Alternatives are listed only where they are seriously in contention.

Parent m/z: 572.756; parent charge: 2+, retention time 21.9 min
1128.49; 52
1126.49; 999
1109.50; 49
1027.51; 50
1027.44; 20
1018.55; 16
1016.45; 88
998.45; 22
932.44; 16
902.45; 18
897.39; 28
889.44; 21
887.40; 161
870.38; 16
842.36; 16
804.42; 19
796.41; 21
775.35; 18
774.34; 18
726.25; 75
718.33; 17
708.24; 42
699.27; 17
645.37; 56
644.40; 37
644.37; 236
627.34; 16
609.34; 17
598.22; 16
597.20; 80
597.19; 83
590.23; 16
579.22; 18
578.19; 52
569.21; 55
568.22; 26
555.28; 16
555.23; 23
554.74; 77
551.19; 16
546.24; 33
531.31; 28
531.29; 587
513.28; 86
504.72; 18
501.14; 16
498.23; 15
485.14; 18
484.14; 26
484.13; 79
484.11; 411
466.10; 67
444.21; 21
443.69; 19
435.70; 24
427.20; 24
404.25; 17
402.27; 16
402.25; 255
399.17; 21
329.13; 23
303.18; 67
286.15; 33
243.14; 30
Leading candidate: QEY(+79.97)LEVQR
Confidence: 0.99
Modifications: phosphorylation on Y3
Theoretical neutral mass: 1143.4962 Da
Bond coverage: 6 of 7
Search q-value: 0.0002
Protein: Hepatocyte growth factor-regulated tyrosine kinase substrate (HGS, O14964)
Observed mass: 1143.497 Da
Order not shown by the fragments: Q7-R8
Assigned peaks: 303.18 y2 | 402.25 y3 | 531.29 y4 | 644.37 y5 | 887.40 y6 | 444.21 y6++ | 1016.45 y7 | 501.14 b3 | 286.15 y2-NH3 | 513.28 y4-H2O | 627.34 y5-NH3 | 870.38 y6-NH3 | 484.11 b3-NH3 | 597.20 b4-NH3 | 726.25 b5-NH3

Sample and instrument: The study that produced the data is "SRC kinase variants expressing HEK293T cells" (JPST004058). Organism: Homo sapiens. Conditions of this sample: strain: HEK293T; material: cell lysate; extract: TiO2 phosphopeptide enrichment. Peptides were produced with trypsin as the protease.